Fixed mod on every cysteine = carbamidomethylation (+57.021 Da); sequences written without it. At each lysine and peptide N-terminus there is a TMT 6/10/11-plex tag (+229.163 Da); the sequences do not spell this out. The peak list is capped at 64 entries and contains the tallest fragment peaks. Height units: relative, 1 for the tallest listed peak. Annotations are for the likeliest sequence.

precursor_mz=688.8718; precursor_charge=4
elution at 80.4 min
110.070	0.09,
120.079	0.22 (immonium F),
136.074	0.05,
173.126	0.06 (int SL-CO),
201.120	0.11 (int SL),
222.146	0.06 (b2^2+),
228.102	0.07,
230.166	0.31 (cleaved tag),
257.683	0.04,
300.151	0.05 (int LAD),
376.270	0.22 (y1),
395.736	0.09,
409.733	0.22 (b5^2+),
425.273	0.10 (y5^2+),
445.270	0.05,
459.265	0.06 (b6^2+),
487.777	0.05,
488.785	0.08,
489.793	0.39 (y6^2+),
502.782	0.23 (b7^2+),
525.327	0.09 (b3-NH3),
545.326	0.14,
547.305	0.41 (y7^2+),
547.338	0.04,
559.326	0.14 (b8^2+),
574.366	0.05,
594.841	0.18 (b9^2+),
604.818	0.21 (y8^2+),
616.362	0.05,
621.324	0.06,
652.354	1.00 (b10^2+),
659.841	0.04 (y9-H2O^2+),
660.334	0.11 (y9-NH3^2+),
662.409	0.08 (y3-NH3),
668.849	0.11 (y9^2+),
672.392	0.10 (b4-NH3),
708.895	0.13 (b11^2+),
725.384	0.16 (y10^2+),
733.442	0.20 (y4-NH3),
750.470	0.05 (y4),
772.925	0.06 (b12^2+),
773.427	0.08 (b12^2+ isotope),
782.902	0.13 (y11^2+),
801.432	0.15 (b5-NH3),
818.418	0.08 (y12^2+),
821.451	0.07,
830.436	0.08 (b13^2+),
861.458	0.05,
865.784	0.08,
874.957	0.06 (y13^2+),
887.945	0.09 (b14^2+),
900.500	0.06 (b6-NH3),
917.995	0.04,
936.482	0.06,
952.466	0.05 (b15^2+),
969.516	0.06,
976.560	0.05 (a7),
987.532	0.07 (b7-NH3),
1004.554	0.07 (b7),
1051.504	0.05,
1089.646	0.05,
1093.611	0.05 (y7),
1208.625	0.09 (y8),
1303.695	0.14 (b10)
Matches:
#1 GRVFEVSLADLQN[Deamidated]DEVAFRK	99%
Calculated mass: 2751.4961 Da; Intensity explained: 83%; Bonds covered: 14 of 19; Stretches of unproven order: G1-R2, V3-E5, A17-R19

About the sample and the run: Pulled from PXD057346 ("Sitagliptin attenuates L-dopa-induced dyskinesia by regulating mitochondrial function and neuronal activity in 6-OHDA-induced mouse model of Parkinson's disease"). Sampled organism(s): Mus musculus. Experimental condition: run type: fraction series; material: striatum; mixed conditions: vehicle + L-dopa and sitagliptin + L-dopa; fraction: fraction 09. Protease used: trypsin. Instrument: Orbitrap Exploris 240, HCD.